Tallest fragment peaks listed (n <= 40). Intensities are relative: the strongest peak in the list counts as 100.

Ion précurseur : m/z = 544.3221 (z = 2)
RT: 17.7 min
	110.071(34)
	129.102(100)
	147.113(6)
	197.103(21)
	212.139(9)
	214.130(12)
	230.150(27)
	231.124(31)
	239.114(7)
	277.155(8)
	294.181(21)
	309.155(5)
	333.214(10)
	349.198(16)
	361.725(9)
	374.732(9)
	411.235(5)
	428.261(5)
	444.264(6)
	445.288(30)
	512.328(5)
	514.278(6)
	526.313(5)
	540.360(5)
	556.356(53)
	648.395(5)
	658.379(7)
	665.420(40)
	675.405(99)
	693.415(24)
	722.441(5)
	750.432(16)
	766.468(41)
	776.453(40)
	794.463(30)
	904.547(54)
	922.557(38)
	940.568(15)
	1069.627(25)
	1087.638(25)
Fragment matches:
- y(2), 294.181
- b(2), 214.130
- b(4), 428.261
- b(5), 556.356
- b(6), 693.415
- b(7), 794.463
- b(8), 922.557
- y(2)-17, 277.155
- y(4)-18, 514.278
- b(2)-17, 197.103
- b(4)-17, 411.235
- b(6)-18, 675.405
- b(7)-18, 776.453
- b(8)-18, 904.547
- a(6), 665.420
- a(7), 766.468
- p, 1087.638
- int TK-18, 212.139
- int TK, 230.150
- int HT, 239.114
- imm H, 110.071
Likeliest peptide: GRLTKHTKF [near certain, 99%]
Modifications: none; Molecular formula: C49H82N16O12; Calculated mass: 1086.6298 Da; Mass error: -0.2 ppm; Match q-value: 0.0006; Source protein: Large ribosomal subunit protein eL36 (RPL36, Q9Y3U8); Order not shown by the fragments: G1-R2, L3-T4

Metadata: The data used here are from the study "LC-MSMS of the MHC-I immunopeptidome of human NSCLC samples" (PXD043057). Sample: Homo sapiens. Recorded for this sample: material: lung tumor tissue; clinical group: non-small cell lung carcinoma; extract: MHC class I immunoprecipitation (W6/32), eluted peptides. Take into account that no protease digestion was applied to these peptides. Tandem mass spectra were obtained on orbitrap.